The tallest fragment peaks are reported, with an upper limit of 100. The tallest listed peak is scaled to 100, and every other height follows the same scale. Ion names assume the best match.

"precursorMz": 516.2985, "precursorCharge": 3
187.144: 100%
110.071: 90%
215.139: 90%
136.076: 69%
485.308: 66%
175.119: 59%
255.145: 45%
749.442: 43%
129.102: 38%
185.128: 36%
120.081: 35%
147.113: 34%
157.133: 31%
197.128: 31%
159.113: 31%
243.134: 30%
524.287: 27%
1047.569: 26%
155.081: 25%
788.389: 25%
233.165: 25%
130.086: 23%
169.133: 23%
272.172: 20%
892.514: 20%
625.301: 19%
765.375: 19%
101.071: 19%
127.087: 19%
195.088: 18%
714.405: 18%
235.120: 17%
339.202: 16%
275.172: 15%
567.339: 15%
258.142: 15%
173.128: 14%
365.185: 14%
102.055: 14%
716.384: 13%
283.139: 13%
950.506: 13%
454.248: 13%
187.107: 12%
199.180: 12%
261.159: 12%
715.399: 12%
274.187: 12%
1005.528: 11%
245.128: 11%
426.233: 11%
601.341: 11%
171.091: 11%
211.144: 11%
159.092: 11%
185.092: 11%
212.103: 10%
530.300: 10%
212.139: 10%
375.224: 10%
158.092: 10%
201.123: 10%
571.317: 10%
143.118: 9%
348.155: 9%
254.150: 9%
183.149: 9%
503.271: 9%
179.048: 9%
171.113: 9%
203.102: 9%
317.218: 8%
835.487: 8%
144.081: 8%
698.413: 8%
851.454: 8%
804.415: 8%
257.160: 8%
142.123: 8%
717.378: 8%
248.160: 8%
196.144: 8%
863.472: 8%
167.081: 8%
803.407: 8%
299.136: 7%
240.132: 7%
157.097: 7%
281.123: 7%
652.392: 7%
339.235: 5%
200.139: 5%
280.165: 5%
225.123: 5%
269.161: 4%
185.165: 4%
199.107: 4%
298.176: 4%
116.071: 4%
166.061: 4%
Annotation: 175.119 is y1 +R; 652.392 is y5; 749.442 is y6 +P; 375.224 is y6++; 950.506 is y8 +SN; 1047.569 is y9 +P; 524.287 is y9++; 185.128 is b2 +LA; 158.092 is y1-NH3; 157.133 is a2; 101.071 is imm(Q); 110.071 is imm(H)
Call: LALTTPSNPHQVLR
Probability correct: 90%
PTMs: none
Molecular formula: C68H115N21O20
Calculated monoisotopic mass: 1545.8627 Da
Matched intensity: 20%
Backbone bonds with an ion: 6 of 13
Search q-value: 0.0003
Protein match: Queuine tRNA-ribosyltransferase accessory subunit 2 (NCU04654, Q1K6G1)
Protein's organism: Neurospora crassa
Observed mass: 1545.874 Da

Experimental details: Source organism: Neurospora crassa. The sample: strain: FGSC 2489; genotype: wild type; medium: Vogel's salts, pre-grown on 2% sucrose; treatment: glucomannodextrins; dose: 2 mM; time: 2 minute. Protease used: trypsin. The experiment used Q Exactive as its mass spectrometer.